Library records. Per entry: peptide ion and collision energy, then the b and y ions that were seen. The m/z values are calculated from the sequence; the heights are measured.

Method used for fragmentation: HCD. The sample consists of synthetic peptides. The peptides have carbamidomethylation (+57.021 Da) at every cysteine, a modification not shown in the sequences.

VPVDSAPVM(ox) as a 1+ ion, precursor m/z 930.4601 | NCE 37
> 166.053;60.4 y1
> 197.128;100.0 b2
> 265.122;38.7 y2
> 296.197;6.6 b3
> 362.174;93.4 y3
> 411.224;15.9 b4
> 433.212;11.4 y4
> 498.256;9.4 b5
> 569.293;6.3 b6
> 666.346;2.0 b7
> 765.414;0.3 b8
> 831.392;0.4 y8

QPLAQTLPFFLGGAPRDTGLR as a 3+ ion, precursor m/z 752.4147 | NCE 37
> 175.119;24.7 y1
> 226.119;2.2 b2
> 288.203;1.5 y2
> 339.203;1.9 b3
> 345.224;8.4 y3
> 410.240;35.5 b4
> 446.272;54.3 y4
> 471.759;1.6 y9^2
> 500.270;3.5 y10^2
> 556.812;3.6 y11^2
> 561.299;2.4 y5
> 630.346;5.3 y12^2
> 703.881;5.2 y13^2
> 752.407;100.0 y14^2
> 808.949;23.6 y15^2
> 814.453;3.4 y7
> 942.512;1.5 y9
> 984.521;2.0 b19^2
> 999.533;3.9 y10
> 1503.807;4.8 y14

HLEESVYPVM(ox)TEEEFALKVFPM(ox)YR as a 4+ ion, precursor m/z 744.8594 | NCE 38
> 175.119;43.1 y1
> 243.112;9.1 y3^2
> 251.150;93.6 b2
> 338.182;10.6 y2
> 380.193;28.6 b3
> 509.235;36.1 b4
> 582.270;52.1 y4
> 596.267;56.7 b5
> 644.350;10.5 y10^2
> 695.336;100.0 b6
> 729.339;56.1 y5
> 761.367;10.8 y18^3
> 773.392;10.6 y12^2
> 828.407;40.7 y6
> 831.407;11.5 b21^3
> 858.399;71.7 b7
> 888.437;11.0 y14^2
> 956.502;34.7 y7
> 1069.586;12.9 y8
> 1140.623;8.9 y9

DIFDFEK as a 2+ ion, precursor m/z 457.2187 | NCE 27
> 147.113;4.2 y1
> 229.118;13.4 b2
> 276.155;4.8 y2
> 343.163;2.0 y5^2
> 376.187;0.2 b3
> 399.705;0.3 y6^2
> 423.224;13.3 y3
> 491.214;0.2 b4
> 538.251;12.8 y4
> 685.319;100.0 y5